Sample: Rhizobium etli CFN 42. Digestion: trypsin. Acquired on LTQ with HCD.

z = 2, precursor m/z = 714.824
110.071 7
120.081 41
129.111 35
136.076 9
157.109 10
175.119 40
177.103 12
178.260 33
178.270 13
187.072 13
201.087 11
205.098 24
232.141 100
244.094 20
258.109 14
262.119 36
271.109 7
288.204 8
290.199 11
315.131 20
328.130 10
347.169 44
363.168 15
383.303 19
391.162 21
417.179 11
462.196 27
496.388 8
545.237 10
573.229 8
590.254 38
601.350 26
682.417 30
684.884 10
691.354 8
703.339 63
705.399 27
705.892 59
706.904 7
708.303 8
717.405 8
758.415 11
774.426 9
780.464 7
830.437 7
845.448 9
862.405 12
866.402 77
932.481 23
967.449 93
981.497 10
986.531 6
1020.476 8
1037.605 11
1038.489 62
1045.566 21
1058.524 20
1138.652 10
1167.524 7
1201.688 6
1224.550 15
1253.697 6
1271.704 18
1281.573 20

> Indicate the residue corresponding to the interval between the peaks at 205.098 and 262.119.
The gap comes to 57.021. The residue that fits is glycine (G), residue mass 57.021.

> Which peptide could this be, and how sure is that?
FGGEATYIQDDGR
Posterior probability: 99%
Close rivals: none

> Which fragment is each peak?
175.119 -> y1 +R; 232.141 -> y2 +G; 347.169 -> y3 +D; 590.254 -> y5 +QD; 703.339 -> y6 +I; 866.402 -> y7 +Y; 1038.489 -> y9 +AT; 1167.524 -> y10 +E; 1224.550 -> y11 +G; 1281.573 -> y12 +G; 205.098 -> b2 +FG; 262.119 -> b3 +G; 391.162 -> b4 +E; 462.196 -> b5 +A; 967.449 -> b9; 157.109 -> y1-18; 573.229 -> y5-17; 1020.476 -> y9-18; 545.237 -> b6-18; 708.303 -> b7-18; 177.103 -> a2; 363.168 -> a4; 187.072 -> internal GE; 201.087 -> internal EA; 244.094 -> internal QD; 258.109 -> internal GEA; 315.131 -> internal GGEA; 120.081 -> imm F; 136.076 -> imm Y

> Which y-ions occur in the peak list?
y1, y2, y3, y5, y6, y7, y9, y10, y11 and y12.